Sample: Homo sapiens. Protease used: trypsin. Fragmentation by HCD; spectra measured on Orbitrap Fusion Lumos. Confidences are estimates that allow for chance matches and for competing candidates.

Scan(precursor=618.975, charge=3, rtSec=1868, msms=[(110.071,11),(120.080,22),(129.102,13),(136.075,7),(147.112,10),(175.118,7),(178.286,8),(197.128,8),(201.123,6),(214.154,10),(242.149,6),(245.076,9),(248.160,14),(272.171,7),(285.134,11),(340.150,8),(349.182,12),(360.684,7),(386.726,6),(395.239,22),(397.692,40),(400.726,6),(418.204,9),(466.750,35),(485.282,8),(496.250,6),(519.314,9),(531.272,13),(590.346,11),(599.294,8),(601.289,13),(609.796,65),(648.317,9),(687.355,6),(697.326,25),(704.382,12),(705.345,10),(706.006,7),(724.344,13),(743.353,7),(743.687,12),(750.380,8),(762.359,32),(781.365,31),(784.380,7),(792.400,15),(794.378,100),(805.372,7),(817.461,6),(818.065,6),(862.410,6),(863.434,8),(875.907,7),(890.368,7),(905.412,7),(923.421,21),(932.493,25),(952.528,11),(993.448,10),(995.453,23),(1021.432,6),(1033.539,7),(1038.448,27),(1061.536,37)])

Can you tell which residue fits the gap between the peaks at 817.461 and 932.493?
The separation is 115.032, consistent with aspartate (D) at residue mass 115.027.

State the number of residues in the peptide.
It contains 16 residues.

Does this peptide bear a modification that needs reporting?
Modifications to report: none.

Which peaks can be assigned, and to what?
y1+ +R (175.118), y3+ +SS (349.182), y4+ +F (496.250), y6+ +SN (697.326), y7+ +P (794.378), y7++ (397.692), y8+ +E (923.421), y9+ +D (1038.448), b6+ (704.382), b7+ +L (817.461), b8+ +D (932.493), b8++ (466.750), b9+ +E (1061.536), b9++ (531.272), y8-H2O+ (905.412), b6-NH3+ (687.355), b7-NH3++ (400.726), a9+ (1033.539), internal DE (245.076), immonium F (120.080)

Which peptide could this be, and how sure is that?
RKGFTNLDEPSNFSSR (prob. 99%)

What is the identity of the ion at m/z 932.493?
Peak at m/z 932.493, assigned b8+: the first 8 residues (RKGFTNLD), charge 1+.

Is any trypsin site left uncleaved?
2, after R1 and K2.

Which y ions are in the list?
y1, y3, y4, y6, y7, y8 and y9.